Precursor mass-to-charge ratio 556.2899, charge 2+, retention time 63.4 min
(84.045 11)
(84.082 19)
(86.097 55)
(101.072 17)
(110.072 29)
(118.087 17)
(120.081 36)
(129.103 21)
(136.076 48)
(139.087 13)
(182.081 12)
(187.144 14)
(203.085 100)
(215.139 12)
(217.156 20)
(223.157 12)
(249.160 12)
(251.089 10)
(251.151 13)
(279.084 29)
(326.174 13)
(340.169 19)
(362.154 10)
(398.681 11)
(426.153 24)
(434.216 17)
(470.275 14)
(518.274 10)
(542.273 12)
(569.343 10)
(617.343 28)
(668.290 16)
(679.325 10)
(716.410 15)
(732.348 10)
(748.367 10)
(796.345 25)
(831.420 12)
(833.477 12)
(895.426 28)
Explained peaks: y1 (118.09); y2 (217.16); y8 (833.48); b2 (279.08); b3 (426.15); b6 (668.29); b7 (796.35); b7++ (398.68); b8 (895.43); b3-CH4SO (362.15); b7-CH4SO (732.35); b8-CH4SO (831.42); a2 (251.09); immonium Q-NH3 (84.05); immonium K-NH3 (84.08); immonium Q (101.07); immonium F (120.08)
Best match: M[+15.9949]MFGGKQVVV
Probability: 0.70
Alternative assignments: MM[+15.9949]FGGKQVVV (0.30)
The site of the modification is ambiguous.
Protein: Adenosylhomocysteinase 3 (AHCYL2, Q96HN2); Organism: Homo sapiens; Measured neutral mass: 1110.565 Da

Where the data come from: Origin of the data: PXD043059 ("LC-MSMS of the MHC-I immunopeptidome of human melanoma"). Organism(s): Homo sapiens. Sample conditions: extract: MHC class I immunoprecipitated peptides. Was there a digestion step? No, the peptides were measured without protease treatment. Data were collected on orbitrap.